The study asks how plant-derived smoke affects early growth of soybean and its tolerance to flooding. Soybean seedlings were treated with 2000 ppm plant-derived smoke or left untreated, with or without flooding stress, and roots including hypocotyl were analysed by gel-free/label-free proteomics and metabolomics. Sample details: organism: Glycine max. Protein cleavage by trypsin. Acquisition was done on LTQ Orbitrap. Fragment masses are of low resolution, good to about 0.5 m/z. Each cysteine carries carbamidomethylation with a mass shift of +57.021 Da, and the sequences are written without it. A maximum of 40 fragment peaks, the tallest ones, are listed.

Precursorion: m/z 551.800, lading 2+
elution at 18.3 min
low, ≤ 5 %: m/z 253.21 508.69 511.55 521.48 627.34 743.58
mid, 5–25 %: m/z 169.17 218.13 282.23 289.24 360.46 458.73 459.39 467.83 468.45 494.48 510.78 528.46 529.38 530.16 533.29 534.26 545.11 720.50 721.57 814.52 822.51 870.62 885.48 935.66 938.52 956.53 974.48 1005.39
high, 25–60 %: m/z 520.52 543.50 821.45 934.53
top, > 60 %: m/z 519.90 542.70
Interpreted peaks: 218.13 is y2, 289.24 is y3, 459.39 is y5, 720.50 is y7, 821.45 is y8, 934.53 is y9, 467.83 is y9++, 169.17 is b2, 282.23 is b3, 743.58 is b7, 814.52 is b8, 885.48 is b9, 956.53 is b10, 494.48 is y10-H2O++, 627.34 is b6-NH3, 938.52 is b10-H2O, 542.70 is precursor-H2O++, 721.57 is y7 M+1, 822.51 is y8 M+1, 935.66 is y9 M+1
Rank 1: PALTNM(ox)VAAAK
Posterior probability: 98%
Competing matches: none found
PTMs: oxidation on M6; Calculated mass: 1101.5852 Da; Explained intensity: 55%; Backbone bonds with an ion: 8 of 10; Neutral mass: 1101.585 Da